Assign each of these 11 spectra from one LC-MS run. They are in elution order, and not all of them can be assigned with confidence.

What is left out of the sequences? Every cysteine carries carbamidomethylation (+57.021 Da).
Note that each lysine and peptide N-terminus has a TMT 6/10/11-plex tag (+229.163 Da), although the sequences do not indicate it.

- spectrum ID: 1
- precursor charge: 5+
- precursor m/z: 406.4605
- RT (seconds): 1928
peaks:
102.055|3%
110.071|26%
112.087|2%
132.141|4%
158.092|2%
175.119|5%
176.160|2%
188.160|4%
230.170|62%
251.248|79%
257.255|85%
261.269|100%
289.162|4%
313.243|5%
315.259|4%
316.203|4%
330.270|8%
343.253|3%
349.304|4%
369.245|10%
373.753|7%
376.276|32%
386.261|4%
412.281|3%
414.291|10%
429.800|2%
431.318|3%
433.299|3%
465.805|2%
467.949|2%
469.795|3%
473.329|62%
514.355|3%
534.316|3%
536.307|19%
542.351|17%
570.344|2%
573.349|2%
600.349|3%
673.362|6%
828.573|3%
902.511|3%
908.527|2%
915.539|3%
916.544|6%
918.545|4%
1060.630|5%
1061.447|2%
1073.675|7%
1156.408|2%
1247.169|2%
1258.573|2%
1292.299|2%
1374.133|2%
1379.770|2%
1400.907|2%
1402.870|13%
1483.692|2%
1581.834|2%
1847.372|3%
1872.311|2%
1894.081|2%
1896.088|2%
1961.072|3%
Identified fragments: 376.276 y1, 473.329 y2, 1073.675 y5, 412.281 b3-17(2+), 469.795 b4-17(2+), 534.316 b5-17(2+), 102.055 imm. E, 112.087 imm. R-17, 230.170 whole tag
Putative IDs:
- RPKDENKPK | 60%
Observed mass: 2027.266 Da

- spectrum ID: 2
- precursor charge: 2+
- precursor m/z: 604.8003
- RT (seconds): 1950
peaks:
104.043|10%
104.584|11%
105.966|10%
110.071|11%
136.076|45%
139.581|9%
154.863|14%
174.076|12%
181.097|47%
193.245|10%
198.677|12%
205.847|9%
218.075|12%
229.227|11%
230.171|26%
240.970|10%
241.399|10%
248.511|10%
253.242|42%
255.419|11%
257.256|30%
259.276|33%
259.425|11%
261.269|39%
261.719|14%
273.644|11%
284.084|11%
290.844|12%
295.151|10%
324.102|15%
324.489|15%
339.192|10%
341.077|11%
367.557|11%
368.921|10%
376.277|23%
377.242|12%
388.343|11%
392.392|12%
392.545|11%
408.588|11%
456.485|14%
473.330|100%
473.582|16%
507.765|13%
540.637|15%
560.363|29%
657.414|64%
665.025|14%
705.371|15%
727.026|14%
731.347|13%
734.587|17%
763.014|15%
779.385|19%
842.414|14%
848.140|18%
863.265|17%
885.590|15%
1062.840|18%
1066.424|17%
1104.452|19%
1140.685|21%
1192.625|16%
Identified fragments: no assignments
Putative IDs: no reliable match
Observed mass: 1207.586 Da

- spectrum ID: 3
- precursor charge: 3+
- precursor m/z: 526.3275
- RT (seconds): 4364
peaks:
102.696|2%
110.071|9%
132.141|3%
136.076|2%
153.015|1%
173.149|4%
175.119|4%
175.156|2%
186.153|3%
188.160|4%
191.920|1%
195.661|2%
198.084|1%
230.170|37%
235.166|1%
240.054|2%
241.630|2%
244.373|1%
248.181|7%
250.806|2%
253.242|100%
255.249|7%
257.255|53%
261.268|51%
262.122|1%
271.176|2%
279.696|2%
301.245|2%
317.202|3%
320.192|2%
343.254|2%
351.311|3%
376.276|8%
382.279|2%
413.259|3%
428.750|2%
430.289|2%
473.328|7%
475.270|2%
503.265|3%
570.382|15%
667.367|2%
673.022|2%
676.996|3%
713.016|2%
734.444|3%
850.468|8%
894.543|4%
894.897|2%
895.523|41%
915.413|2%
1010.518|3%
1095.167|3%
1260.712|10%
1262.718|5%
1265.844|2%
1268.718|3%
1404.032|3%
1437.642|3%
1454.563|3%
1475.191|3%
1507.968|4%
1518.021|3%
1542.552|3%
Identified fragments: no assignments
Putative IDs: no reliable match
Observed mass: 1575.961 Da

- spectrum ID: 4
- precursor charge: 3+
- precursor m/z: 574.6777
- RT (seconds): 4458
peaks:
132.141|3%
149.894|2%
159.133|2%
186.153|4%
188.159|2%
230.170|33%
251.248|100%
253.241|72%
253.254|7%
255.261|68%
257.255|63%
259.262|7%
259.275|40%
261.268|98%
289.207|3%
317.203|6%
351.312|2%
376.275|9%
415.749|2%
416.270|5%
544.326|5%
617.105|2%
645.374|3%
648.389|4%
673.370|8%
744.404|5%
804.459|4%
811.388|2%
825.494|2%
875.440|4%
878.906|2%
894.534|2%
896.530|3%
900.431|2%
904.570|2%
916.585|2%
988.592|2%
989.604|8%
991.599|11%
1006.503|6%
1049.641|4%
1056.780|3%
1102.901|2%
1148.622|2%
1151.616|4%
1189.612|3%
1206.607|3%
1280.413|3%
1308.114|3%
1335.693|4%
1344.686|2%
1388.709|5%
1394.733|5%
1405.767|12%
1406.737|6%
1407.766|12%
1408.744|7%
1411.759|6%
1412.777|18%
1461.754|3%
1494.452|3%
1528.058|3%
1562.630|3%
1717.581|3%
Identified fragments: 376.275 y1, 1049.641 y5, 317.203 b1, 416.270 b2, 544.326 b3, 673.370 b4, 744.404 b5, 875.440 b6, 645.374 y7-17(2+), 289.207 a1, 230.170 whole tag
Putative IDs:
- SVQEAMNKK | 90%
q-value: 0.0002 | Source protein: 6-phosphofructokinase (MGAL_10B043406, A0A8B6H944) | Species: Mytilus galloprovincialis | Observed mass: 1721.011 Da

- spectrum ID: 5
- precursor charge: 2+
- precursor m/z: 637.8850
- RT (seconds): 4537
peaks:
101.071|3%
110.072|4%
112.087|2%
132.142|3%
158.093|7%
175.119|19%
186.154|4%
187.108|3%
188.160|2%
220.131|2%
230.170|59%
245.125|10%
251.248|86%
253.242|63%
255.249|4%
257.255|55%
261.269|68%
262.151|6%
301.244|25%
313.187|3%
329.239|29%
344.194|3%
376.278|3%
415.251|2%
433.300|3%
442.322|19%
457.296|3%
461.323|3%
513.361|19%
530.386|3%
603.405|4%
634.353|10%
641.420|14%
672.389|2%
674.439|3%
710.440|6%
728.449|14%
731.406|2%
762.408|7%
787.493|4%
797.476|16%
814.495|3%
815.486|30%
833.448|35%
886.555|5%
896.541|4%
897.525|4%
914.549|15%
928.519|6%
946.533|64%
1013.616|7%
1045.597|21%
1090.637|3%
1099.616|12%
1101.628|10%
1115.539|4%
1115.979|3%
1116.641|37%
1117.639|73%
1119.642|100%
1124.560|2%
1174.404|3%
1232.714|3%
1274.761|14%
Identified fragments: 175.119 y1, 634.353 y6, 762.408 y7, 833.448 y8, 946.533 y9, 329.239 b1, 442.322 b2, 513.361 b3, 641.420 b4, 728.449 b5, 158.093 y1-17, 928.519 y9-18, 710.440 b5-18, 301.244 a1, 1274.761 precursor, 313.187 internal-LAQ, 101.071 imm. Q, 112.087 imm. R-17, 230.170 whole tag
Putative IDs:
- VLAQSTGTLR | 50%
- VLQASTGTLR | 20%
Observed mass: 1273.755 Da

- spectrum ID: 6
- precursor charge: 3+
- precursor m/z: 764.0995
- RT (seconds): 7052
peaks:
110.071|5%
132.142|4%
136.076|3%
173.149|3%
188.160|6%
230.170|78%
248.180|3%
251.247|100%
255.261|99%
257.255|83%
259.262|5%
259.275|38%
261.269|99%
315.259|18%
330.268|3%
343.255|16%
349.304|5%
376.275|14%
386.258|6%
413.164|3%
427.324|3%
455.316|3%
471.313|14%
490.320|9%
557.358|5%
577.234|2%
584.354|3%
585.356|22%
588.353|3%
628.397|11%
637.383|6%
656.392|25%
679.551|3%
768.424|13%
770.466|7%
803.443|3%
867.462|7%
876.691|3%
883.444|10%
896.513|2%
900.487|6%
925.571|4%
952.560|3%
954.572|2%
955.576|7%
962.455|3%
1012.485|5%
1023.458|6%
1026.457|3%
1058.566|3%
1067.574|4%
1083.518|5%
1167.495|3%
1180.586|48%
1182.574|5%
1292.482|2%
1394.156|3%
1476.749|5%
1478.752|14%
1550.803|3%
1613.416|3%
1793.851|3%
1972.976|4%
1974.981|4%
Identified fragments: 376.275 y1, 490.320 y2, 637.383 y3, 768.424 y4, 883.444 y5, 1012.485 y6, 1083.518 y7, 1180.586 y8, 343.255 b1, 471.313 b2, 585.356 b3, 656.392 b4, 315.259 a1, 557.358 a3, 628.397 a4, 413.164 internal-PAED, 230.170 whole tag
Putative IDs:
- IQNAPKPAEDMFNK | 99%
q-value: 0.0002 | Source protein: Sperm microtubule inner protein 1 C-terminal domain-containing protein (MGAL_10B024071, A0A8B6G6D6) | Species: Mytilus galloprovincialis | Observed mass: 2289.277 Da

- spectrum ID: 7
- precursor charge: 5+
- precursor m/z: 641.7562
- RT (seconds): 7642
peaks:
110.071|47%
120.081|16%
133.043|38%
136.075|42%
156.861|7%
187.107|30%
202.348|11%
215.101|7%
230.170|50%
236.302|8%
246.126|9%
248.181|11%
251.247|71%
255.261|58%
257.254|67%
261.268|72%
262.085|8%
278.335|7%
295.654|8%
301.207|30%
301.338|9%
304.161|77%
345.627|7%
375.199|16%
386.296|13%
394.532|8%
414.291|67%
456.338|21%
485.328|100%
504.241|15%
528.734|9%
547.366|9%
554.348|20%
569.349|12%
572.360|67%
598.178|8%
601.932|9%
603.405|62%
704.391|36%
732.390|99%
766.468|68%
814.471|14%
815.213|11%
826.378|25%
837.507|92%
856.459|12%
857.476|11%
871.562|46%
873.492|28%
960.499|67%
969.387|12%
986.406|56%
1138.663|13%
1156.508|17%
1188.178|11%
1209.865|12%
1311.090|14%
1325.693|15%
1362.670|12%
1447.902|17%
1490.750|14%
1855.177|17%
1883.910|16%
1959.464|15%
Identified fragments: 304.161 y2, 873.492 y5, 301.207 b1, 414.291 b2, 485.328 b3, 572.360 b4, 732.390 b5, 960.499 b7, 554.348 b4-18, 386.296 a2, 704.391 a5, 110.071 imm. H, 133.043 imm. C(cam), 230.170 whole tag
Putative IDs:
- AIASCLDVDSVQGLRPIGHIPKDER | 90%
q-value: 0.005 | Source protein: FHA domain-containing protein (MGAL_10B009428, A0A8B6FS94) | Species: Mytilus galloprovincialis | Observed mass: 3203.745 Da

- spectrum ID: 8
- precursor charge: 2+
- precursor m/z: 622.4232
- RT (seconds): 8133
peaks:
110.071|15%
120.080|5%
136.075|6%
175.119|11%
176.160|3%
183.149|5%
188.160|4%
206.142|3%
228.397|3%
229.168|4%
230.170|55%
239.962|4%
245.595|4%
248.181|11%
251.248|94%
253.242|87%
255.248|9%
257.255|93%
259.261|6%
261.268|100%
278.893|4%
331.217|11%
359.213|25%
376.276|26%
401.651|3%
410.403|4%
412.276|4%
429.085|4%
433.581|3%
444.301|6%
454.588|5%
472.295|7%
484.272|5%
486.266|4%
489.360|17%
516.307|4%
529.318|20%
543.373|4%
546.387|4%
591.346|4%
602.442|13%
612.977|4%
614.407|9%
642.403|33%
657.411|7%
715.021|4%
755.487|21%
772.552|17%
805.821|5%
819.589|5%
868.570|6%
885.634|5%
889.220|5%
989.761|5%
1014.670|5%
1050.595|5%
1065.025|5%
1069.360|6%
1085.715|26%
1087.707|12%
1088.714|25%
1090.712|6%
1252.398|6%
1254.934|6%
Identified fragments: 376.276 y1, 489.360 y2, 602.442 y3, 772.552 y5, 885.634 y6, 359.213 b1, 472.295 b2, 529.318 b3, 642.403 b4, 755.487 b5, 868.570 b6, 331.217 a1, 444.301 a2, 614.407 a4, 230.170 whole tag
Putative IDs:
- EIGIIIK | 40%
- EIGILLK | 40%
Observed mass: 1242.832 Da

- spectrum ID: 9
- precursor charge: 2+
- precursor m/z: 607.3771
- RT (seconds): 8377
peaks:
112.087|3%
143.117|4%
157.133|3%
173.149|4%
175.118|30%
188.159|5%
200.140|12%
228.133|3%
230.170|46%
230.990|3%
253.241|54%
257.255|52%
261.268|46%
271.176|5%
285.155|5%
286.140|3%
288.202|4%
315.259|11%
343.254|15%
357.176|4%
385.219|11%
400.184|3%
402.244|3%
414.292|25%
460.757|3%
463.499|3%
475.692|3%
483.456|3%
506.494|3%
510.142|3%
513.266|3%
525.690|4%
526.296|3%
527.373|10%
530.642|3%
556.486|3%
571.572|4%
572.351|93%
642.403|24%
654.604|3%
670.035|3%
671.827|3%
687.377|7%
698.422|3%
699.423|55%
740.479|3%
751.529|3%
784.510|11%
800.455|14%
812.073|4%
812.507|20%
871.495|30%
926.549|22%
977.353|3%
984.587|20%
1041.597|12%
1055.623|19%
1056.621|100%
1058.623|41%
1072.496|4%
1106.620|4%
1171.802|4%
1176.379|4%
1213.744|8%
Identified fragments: 175.118 y1, 288.202 y2, 402.244 y3, 687.377 y6, 800.455 y7, 871.495 y8, 343.254 b1, 414.292 b2, 527.373 b3, 812.507 b6, 926.549 b7, 271.176 y2-17, 385.219 y3-17, 315.259 a1, 784.510 a6, 1213.744 precursor, 286.140 internal-GEV, 400.184 internal-GEVN, 112.087 imm. R-17, 230.170 whole tag
Putative IDs:
- LALGEVNIR | 75%
Observed mass: 1212.740 Da

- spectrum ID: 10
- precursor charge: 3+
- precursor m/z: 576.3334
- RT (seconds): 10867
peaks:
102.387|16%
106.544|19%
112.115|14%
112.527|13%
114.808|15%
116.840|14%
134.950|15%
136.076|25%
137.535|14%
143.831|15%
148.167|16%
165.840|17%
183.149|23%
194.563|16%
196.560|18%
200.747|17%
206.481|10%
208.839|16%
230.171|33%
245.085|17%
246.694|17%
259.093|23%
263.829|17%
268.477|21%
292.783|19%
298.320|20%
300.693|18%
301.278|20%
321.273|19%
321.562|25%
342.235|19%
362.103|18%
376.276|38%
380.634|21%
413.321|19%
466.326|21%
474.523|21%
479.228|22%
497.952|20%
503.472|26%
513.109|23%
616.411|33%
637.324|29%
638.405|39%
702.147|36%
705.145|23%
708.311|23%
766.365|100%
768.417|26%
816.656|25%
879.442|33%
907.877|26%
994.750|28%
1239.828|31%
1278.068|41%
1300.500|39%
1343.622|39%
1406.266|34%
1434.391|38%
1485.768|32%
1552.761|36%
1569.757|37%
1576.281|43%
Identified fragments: 376.276 y1, 638.405 y3, 637.324 b3, 766.365 b4, 879.442 b5, 136.076 imm. Y, 230.171 whole tag
Putative IDs:
- MFEEIPIYVK | 95%
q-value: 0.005 | Source protein: Eukaryotic translation initiation factor 3 subunit H (MGAL_10B032148, A0A8B6CXE3) | Species: Mytilus galloprovincialis | Observed mass: 1725.978 Da

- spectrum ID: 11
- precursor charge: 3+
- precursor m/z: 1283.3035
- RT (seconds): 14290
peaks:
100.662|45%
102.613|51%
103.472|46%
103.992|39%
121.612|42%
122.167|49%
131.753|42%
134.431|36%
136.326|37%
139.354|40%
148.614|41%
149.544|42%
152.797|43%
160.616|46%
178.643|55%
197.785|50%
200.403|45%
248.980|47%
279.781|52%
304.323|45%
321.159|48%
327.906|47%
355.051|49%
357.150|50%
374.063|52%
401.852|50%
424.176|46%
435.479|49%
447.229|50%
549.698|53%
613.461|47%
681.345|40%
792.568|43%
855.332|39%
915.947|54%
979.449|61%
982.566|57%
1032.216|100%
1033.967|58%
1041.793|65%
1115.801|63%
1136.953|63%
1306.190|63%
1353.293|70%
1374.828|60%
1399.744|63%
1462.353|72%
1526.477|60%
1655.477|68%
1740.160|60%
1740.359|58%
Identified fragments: no assignments
Putative IDs: unknown
Observed mass: 3846.889 Da

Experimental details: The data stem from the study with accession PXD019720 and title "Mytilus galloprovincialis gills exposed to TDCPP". Source species: Mytilus galloprovincialis. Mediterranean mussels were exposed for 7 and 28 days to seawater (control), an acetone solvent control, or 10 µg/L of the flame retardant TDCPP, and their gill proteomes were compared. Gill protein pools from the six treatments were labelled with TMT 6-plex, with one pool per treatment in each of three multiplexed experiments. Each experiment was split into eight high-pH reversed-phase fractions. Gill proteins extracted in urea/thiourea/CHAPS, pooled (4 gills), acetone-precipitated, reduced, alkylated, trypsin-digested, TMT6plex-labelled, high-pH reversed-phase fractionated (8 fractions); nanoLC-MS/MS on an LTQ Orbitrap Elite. Sample conditions: run type: fraction series; material: gills; mixed conditions: control, solvent control (acetone) and TDCPP 10 µg/L at 7 and 28 days; extract: high pH reversed-phase peptide fraction; fraction: fraction 6. The protein sample was treated with trypsin for digestion. The peptides were measured on LTQ Orbitrap Elite.